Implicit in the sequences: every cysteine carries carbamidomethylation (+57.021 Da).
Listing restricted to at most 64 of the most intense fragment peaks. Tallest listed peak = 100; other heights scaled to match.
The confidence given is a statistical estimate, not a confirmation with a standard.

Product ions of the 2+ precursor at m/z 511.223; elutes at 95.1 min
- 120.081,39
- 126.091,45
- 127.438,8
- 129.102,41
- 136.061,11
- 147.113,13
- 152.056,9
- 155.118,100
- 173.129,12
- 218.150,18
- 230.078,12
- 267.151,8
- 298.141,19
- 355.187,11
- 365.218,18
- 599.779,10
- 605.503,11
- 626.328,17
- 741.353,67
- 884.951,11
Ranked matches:
  S(ph)LDNFFAK (99%)
Modified residues: phosphorylation on S1 | Formula: C44H65N10O16P | Theoretical neutral mass: 1020.4318 Da | Bonds covered: 5 of 7 | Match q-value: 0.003 | Source protein: Protein CDV3 homolog (CDV3, Q9UKY7) | Location: 8-15 | Observed mass: 1020.431 Da | Order not fixed by the main ion series: S1-L2, N4-F5
Annotation: 147.113 y1, 218.150 y2, 365.218 y3, 626.328 y5, 741.353 y6, 129.102 y1-H2O, 298.141 b3-H3PO4, 120.081 Imm-F

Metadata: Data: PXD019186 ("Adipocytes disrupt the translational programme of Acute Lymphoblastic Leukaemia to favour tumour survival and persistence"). Taxon: Homo sapiens. The study asks how bone marrow adipocytes change the signalling of acute lymphoblastic leukaemia cells. Nalm-6 cells were co-cultured with 3T3-L1 adipocytes or pre-adipocytes for 24 or 72 h, then profiled by label-free phosphoproteomics. There were two biological replicates per condition, each injected twice. Recorded for this sample: strain: Nalm-6; material: leukaemia cells isolated from co-culture; health: acute lymphoblastic leukaemia; medium: RPMI 1640 with 10% FBS; extract: phosphopeptides (TiO2 enrichment). Peptides were generated by digestion with trypsin. Spectrometer: Q Exactive.